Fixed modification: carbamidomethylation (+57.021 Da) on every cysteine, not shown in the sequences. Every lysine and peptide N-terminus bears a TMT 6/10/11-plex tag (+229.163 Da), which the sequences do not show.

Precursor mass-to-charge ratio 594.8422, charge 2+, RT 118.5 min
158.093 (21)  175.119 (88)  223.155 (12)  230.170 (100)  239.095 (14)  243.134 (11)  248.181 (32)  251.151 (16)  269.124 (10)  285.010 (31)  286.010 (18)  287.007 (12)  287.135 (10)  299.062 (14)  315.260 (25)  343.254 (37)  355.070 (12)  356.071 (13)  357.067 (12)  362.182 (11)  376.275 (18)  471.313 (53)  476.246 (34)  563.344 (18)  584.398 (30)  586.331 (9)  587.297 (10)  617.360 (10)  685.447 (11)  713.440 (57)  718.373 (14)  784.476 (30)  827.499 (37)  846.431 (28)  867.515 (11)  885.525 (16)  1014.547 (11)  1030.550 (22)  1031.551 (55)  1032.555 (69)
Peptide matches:
  LQLEATER	secure, 99%
Calculated mass: 1187.6713 Da
Share of listed intensity explained: 56%
Observed mass: 1187.670 Da
Peak assignments: {"158.093": "y1-NH3", "175.119": "y1", "230.170": "tag ion", "243.134": "internal LE", "287.135": "y2-NH3", "315.260": "a1", "343.254": "b1", "471.313": "b2", "476.246": "y4", "584.398": "b3", "586.331": "prec-NH3++", "685.447": "a4", "713.440": "b4", "718.373": "y6", "784.476": "b5", "846.431": "y7", "867.515": "b6-H2O", "885.525": "b6"}

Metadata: Taxon: Homo sapiens. Sample conditions: material: lung tissue; clinical group: never-smoker lung adenocarcinoma without EGFR or ALK alteration; extract: tryptic peptides, high-pH reversed-phase fraction, global proteome; fraction: 14. The sample was digested using trypsin. Instrument and fragmentation method: Q Exactive, HCD.